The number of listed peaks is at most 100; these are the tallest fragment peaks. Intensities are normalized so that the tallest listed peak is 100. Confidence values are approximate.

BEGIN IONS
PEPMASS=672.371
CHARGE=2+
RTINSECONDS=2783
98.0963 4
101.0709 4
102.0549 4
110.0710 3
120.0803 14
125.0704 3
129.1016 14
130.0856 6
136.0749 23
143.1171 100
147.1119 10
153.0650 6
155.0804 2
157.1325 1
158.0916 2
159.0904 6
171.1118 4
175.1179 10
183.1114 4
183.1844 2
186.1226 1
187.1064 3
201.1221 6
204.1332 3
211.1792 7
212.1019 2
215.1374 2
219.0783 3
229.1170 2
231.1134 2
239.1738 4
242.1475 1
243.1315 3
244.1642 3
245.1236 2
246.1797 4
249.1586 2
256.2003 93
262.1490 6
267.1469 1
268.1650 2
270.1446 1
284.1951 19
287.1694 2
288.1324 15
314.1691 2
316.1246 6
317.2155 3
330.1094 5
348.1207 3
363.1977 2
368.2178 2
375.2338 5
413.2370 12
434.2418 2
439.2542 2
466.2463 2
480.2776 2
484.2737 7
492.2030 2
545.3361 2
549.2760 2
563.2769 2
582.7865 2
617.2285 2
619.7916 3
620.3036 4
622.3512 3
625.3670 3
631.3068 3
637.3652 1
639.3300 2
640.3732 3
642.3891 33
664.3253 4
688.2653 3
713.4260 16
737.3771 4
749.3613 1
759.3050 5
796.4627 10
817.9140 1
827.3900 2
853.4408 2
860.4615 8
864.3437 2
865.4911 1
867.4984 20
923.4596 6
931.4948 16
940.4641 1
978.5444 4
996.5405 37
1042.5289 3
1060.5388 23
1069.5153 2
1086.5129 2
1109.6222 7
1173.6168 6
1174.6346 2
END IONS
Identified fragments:
  175.12 y1 +R
  262.15 y2 +S
  375.23 y3 +I
  545.34 y5 +GI
  642.39 y6 +P
  713.43 y7 +A
  860.46 y8 +M(+15.99)
  931.49 y9 +A
  1060.54 y10 +E
  1173.62 y11 +L
  171.11 b1 +(+57.02)-L
  284.20 b2 +L
  413.24 b3 +E
  484.27 b4 +A
  631.31 b5 +M(+15.99)
  158.09 y1-NH3
  245.12 y2-NH3
  625.37 y6-NH3
  796.46 y8-CH4SO
  867.50 y9-CH4SO
  996.54 y10-CH4SO
  1042.53 y10-H2O
  1109.62 y11-CH4SO
  143.12 a1
  256.20 a2
  155.08 int PG
  183.11 int IS-H2O
  201.12 int IS
  215.14 int LE-CO
  219.08 int AM(+15.99)
  243.13 int LE
  268.17 int PGI
  314.17 int LEA
  330.11 int EAM(+15.99)-H2O
  348.12 int EAM(+15.99)
  102.05 imm E
Interpretation: (+57.02)-LLEAM(+15.99)APGIISR (fairly confident)
Chemical formula: C58H102N16O18S
Calculated mass: 1342.7279 Da
Protein match: ATP synthase subunit alpha, chloroplastic (atpA, A0T0F1)
Position in protein: 129-140
Organism: Phaeodactylum tricornutum

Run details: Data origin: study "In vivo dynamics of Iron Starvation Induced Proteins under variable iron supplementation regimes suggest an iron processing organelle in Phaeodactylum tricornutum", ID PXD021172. The sample was obtained from Phaeodactylum tricornutum. Recorded for this sample: material: cells. Protein digestion was performed with trypsin. Note that the instrument was Q Exactive Plus.